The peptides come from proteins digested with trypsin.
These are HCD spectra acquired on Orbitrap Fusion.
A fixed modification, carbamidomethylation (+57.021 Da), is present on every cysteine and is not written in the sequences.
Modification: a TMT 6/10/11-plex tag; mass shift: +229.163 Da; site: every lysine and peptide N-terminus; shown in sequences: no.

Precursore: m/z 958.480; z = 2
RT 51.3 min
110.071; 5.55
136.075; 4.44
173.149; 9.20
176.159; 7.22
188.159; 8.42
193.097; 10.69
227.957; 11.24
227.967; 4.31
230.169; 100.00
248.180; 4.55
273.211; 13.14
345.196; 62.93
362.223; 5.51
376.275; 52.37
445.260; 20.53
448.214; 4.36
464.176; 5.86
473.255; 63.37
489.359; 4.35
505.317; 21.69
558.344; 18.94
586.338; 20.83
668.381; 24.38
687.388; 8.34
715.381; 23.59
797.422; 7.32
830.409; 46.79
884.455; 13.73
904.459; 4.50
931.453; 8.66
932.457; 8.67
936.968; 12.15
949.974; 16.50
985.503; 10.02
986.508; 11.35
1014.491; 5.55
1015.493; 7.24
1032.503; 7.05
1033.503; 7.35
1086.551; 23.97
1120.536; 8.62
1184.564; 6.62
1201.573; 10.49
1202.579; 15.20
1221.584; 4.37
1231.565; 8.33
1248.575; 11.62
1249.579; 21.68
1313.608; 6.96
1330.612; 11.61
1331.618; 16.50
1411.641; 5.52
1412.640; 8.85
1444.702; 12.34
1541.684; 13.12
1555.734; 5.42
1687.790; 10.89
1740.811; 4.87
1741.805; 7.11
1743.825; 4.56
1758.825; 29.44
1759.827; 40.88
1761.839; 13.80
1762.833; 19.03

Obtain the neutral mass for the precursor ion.
Neutral mass: 1914.945 Da; formula: (m/z − 1.00728) × 2.

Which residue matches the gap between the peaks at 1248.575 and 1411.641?
Gap: 163.066 | Match: tyrosine (Y) | Residue mass: 163.063

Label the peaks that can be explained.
[(230.17, "intact tag"), (473.26, "b2+"), (345.20, "b1+"), (376.28, "y1+"), (830.41, "b5+"), (668.38, "y3+"), (1086.55, "y7+"), (715.38, "b4+"), (505.32, "y2+"), (586.34, "b3+"), (445.26, "a2+"), (558.34, "a3+"), (949.97, "p-NH3++"), (1331.62, "y9+ 13C"), (1202.58, "y8+ 13C"), (884.46, "y5+"), (1248.58, "b9+"), (1330.61, "y9+"), (986.51, "y6+ 13C"), (1201.57, "y8+"), (985.50, "y6+"), (1412.64, "b10+ 13C"), (932.46, "b6+ 13C"), (931.45, "b6+"), (687.39, "a4+"), (1033.50, "b7+ 13C"), (797.42, "y4+"), (1032.50, "b7+"), (1014.49, "b7-H2O+"), (1411.64, "b10+"), (136.08, "immonium Y")]

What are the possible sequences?
DQIEDTTSEYEK [secure]

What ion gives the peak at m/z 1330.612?
You are looking at y9+ at m/z 1330.612, which corresponds to the last 9 residues (EDTTSEYEK), charge 1+.

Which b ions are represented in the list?
b1, b2, b3, b4, b5, b6, b7, b9 and b10.